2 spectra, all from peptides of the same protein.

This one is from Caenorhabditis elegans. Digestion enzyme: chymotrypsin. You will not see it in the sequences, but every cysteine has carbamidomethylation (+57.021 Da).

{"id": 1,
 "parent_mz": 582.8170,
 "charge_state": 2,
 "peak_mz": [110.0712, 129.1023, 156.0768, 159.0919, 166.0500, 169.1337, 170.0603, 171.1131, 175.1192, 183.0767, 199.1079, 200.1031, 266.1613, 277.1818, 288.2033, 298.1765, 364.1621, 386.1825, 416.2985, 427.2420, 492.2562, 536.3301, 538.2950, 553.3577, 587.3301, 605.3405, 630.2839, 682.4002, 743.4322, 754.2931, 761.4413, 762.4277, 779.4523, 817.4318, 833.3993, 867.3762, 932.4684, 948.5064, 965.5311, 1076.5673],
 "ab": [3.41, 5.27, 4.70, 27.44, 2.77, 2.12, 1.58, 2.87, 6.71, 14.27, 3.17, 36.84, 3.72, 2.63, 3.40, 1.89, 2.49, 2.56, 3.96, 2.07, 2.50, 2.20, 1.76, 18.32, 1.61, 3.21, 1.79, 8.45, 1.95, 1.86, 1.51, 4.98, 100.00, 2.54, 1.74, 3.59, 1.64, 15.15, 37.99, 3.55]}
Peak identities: 175.1192 -> y1 +R | 288.2033 -> y2 +L | 416.2985 -> y3 +K | 553.3577 -> y4 +H | 277.1818 -> y4^2+ | 682.4002 -> y5 +E | 779.4523 -> y6 +P | 965.5311 -> y7 +W | 200.1031 -> b2 +AQ | 386.1825 -> b3 +W | 536.3301 -> y4-NH3 | 761.4413 -> y6-H2O | 762.4277 -> y6-NH3 | 948.5064 -> y7-NH3 | 1076.5673 -> y8-NH3 | 538.2950 -> y8-H2O^2+ | 183.0767 -> b2-NH3 | 266.1613 -> internal HK | 364.1621 -> internal PEH | 492.2562 -> internal PEHK | 605.3405 -> internal PEHKL | 110.0712 -> Imm-H | 159.0919 -> Imm-W
Candidate sequences:
1. AQWPEHKLR	0.99

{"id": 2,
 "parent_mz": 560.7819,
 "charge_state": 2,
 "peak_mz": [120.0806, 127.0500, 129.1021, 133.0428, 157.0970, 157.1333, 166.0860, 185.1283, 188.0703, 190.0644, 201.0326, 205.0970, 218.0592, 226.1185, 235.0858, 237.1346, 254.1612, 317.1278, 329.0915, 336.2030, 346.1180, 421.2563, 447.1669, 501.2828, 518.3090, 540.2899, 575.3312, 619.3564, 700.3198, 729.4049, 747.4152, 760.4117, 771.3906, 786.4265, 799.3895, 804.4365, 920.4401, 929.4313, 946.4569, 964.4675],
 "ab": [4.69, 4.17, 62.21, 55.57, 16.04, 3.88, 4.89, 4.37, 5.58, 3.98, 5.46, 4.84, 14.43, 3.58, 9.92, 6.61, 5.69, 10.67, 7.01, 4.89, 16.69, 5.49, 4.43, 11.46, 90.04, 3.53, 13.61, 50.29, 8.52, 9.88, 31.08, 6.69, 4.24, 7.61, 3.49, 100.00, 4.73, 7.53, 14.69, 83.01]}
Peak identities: 166.0860 -> y1 +F | 421.2563 -> y3 +RV | 518.3090 -> y4 +P | 619.3564 -> y5 +T | 747.4152 -> y6 +Q | 804.4365 -> y7 +G | 964.4675 -> y8 +C | 157.0970 -> b2 +GV | 317.1278 -> b3 +C | 501.2828 -> y4-NH3 | 729.4049 -> y6-H2O | 786.4265 -> y7-H2O | 946.4569 -> y8-H2O | 129.1021 -> a2 | 190.0644 -> internal CG-CO | 218.0592 -> internal CG | 254.1612 -> internal PR | 346.1180 -> internal CGQ | 447.1669 -> internal CGQT | 120.0806 -> Imm-F | 133.0428 -> Imm-C(cam)
Candidate sequences:
1. GVCGQTPRVF	0.99

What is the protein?
Vitellogenin-6 (vit-6, P18948).